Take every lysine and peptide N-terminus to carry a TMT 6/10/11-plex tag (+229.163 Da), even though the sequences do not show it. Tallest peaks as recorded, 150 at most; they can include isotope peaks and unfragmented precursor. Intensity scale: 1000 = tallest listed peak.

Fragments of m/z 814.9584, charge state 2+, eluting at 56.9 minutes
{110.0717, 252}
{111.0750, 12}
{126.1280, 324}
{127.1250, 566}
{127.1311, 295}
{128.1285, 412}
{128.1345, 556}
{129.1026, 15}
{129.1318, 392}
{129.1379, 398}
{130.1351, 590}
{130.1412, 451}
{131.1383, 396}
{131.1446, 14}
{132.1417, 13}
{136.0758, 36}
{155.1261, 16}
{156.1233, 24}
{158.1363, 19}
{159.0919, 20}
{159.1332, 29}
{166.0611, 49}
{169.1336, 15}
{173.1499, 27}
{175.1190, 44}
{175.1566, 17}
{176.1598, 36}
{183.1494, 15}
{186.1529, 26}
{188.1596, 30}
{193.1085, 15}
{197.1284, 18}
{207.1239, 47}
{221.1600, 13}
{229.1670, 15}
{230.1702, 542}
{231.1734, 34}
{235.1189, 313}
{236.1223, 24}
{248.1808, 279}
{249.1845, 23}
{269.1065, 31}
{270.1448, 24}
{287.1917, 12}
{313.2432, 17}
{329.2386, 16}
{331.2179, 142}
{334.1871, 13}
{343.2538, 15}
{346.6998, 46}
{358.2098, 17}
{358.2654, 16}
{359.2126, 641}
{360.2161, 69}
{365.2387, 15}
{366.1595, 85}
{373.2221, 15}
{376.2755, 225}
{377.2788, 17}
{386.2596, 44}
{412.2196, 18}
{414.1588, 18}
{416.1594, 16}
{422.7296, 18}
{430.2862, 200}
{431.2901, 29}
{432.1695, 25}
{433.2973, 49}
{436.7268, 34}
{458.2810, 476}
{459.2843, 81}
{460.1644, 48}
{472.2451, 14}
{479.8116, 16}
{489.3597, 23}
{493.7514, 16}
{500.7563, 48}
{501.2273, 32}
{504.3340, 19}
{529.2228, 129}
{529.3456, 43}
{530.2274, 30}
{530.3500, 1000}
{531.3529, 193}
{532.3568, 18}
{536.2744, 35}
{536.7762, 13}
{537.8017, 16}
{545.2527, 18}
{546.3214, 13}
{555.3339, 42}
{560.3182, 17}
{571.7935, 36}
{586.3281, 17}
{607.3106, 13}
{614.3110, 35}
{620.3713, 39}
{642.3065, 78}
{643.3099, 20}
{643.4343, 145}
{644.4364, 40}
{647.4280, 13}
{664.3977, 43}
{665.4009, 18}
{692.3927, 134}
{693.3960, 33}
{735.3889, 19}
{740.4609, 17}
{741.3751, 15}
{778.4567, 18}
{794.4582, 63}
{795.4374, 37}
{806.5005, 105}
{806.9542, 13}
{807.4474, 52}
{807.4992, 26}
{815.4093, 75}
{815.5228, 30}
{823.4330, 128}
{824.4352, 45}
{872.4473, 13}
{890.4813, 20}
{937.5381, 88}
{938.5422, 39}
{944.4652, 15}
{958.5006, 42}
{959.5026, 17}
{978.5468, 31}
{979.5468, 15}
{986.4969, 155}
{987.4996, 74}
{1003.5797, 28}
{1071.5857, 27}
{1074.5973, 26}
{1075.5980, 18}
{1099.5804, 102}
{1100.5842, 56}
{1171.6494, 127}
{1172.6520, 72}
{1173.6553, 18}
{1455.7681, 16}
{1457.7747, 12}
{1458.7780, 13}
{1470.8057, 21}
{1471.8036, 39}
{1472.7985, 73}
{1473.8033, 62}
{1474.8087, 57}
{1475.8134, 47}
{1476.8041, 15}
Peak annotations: 376.2755 (y1) | 433.2973 (y2) | 530.3500 (y3) | 643.4343 (y4) | 806.5005 (y5) | 937.5381 (y6) | 1074.5973 (y7) | 537.8017 (y7++) | 1171.6494 (y8) | 586.3281 (y8++) | 359.2126 (b1) | 458.2810 (b2) | 555.3339 (b3) | 692.3927 (b4) | 823.4330 (b5) | 412.2196 (b5++) | 986.4969 (b6) | 493.7514 (b6++) | 1099.5804 (b7) | 358.2654 (y1-H2O) | 331.2179 (a1) | 430.2862 (a2) | 664.3977 (a4) | 795.4374 (a5) | 958.5006 (a6) | 1071.5857 (a7) | 169.1336 (int VP-CO) | 197.1284 (int VP) | 207.1239 (int PH-CO) | 235.1189 (int PH) | 269.1065 (int HM) | 334.1871 (int VPH) | 366.1595 (int PHM) | 432.1695 (int HMY) | 529.2228 (int PHMY) | 545.2527 (int HMYI) | 642.3065 (int PHMYI) | 110.0717 (imm H) | 136.0758 (imm Y) | 230.1702 (whole tag) | 126.1280 (tag reporter) | 127.1250 (tag reporter) | 127.1311 (tag reporter) | 128.1285 (tag reporter) | 128.1345 (tag reporter) | 129.1318 (tag reporter) | 129.1379 (tag reporter) | 130.1351 (tag reporter) | 130.1412 (tag reporter) | 131.1383 (tag reporter) | 131.1446 (tag reporter) | 111.0750 (imm H isotope) | 132.1417 (tag reporter isotope) | 231.1734 (whole tag isotope) | 236.1223 (int PH isotope) | 360.2161 (b1 isotope) | 377.2788 (y1 isotope) | 431.2901 (a2 isotope) | 459.2843 (b2 isotope) | 530.2274 (int PHMY isotope) | 531.3529 (y3 isotope) | 532.3568 (y3 2nd isotope) | 643.3099 (int PHMYI isotope) | 644.4364 (y4 isotope) | 665.4009 (a4 isotope) | 693.3960 (b4 isotope) | 807.4992 (y5 isotope) | 824.4352 (b5 isotope) | 938.5422 (y6 isotope) | 959.5026 (a6 isotope) | 987.4996 (b6 isotope) | 1075.5980 (y7 isotope) | 1100.5842 (b7 isotope) | 1172.6520 (y8 isotope) | 1173.6553 (y8 2nd isotope)
Candidate: EVPHMYIPGK, probability 99%
Elemental formula: C70[13C]8H123N15[15N]2O18S
Calculated monoisotopic mass: 1627.9162 Da
Cleavages seen: 9 of 9
Measured neutral mass: 1627.902 Da
Order not shown by the fragments: none

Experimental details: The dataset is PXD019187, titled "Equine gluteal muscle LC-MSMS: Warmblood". organism=Equus caballus. Sample details: strain: Warmblood; material: gluteus medius muscle; mixed groups: myofibrillar myopathy and control horses in one TMT10 set; extract: RIPA buffer protein extract, tryptic peptides. The enzyme used for digestion was trypsin. The data come from Q Exactive HF.